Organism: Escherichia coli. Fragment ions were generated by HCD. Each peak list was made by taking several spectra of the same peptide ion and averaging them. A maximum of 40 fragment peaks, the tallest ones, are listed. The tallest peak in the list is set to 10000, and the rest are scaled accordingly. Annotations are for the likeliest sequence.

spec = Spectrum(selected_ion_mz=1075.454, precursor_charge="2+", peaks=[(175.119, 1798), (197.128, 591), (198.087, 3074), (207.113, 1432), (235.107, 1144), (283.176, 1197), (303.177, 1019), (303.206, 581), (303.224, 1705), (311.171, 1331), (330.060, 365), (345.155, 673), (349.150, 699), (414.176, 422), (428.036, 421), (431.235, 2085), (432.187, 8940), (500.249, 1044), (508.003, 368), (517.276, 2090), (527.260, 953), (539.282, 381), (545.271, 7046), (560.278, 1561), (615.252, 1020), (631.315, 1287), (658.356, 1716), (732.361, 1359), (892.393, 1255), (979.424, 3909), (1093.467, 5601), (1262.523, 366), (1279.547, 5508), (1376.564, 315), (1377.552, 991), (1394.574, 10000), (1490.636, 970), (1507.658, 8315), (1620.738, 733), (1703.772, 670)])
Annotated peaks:
175.119	y1
207.113	a2
235.107	b2
303.177	y2
349.150	b3
431.235	y3
432.187	b4-H3PO4
545.271	b5-H3PO4
560.278	y4
631.315	y5
658.356	b6-H3PO4
732.361	y6
892.393	y7
979.424	y8
1093.467	y9
1262.523	y10-NH3
1279.547	y10
1376.564	y11-H2O
1377.552	y11-NH3
1394.574	y11
1490.636	y12-NH3
1507.658	y12
1620.738	y13
1703.772	y14-H3PO4
Match: SFNT[Phospho]IIDWNSC[Carbamidomethyl]TAEQQR, 0.99
Molecular formula: C87H133N26O34PS
Monoisotopic mass: 2148.8936 Da
Intensity explained: 81%
Backbone bonds with an ion: 15 of 16